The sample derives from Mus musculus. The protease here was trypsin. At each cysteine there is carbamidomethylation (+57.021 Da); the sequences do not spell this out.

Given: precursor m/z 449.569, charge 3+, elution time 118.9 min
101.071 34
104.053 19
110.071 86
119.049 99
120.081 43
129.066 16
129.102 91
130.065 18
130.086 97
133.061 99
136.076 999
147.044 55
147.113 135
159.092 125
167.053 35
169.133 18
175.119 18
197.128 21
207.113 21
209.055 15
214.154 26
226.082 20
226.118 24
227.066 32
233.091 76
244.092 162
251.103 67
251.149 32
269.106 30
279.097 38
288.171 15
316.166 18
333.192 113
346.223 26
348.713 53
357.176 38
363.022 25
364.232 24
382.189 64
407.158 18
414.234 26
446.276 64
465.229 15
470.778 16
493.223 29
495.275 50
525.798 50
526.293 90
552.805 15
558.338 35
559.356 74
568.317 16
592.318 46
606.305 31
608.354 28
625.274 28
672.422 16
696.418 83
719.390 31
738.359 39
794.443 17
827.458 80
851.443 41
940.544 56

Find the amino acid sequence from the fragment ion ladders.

The precursor ion (m/z 449.569, charge 3+) has a neutral mass of 1345.685 Da.

Stepping through the y ions from the C-terminus, beginning from water plus a proton (19.018):
y1 147.113: +128.095 = K
y2 333.192: +186.079 = W
y3 446.276: +113.084 = L/I
y4 559.356: +113.080 = L/I
y5 696.418: +137.062 = H
y6 827.458: +131.040 = M
y7 940.544: +113.086 = L/I
Subtract the last y ion from the whole peptide (MH+): 406.15 = residues left unassigned

b ions in order from the N-terminus, measured from a proton (1.007):
b2 279.097: +278.090 = possibly D + Y, or F + M, or M + M(+15.99) (order not shown)
b3 407.158: +128.061 = Q

These singly charged ions give only part of the sequence: <gap 278.090>QLMHLLWK. Read L as L or I.

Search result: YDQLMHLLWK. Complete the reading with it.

YD weighs 278.090, for the gap of 278.090.
The whole peptide comes to 1345.685 Da, against 1345.685 measured.

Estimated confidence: very high
Marked peaks: Imm-Y 136.08, int. DQ 244.09, y1 147.11, Imm-W 159.09, y2 333.19, y1-NH3 130.09, y1-H2O 129.10, y8-NH3^2 526.29, Imm-H 110.07, y5 696.42, y6 827.46, y4 559.36, a2 251.10, y3 446.28, int. LMH 382.19, y7 940.54, y5^2 348.71, int. LMHL 495.28, y9^2 592.32, b2 279.10, int. DQL 357.18, Imm-Q 101.07, int. HL 251.15, int. MH 269.11, y6^2 414.23, int. HLL 364.23, Imm-M 104.05, y2-NH3 316.17, b3 407.16, y7^2 470.78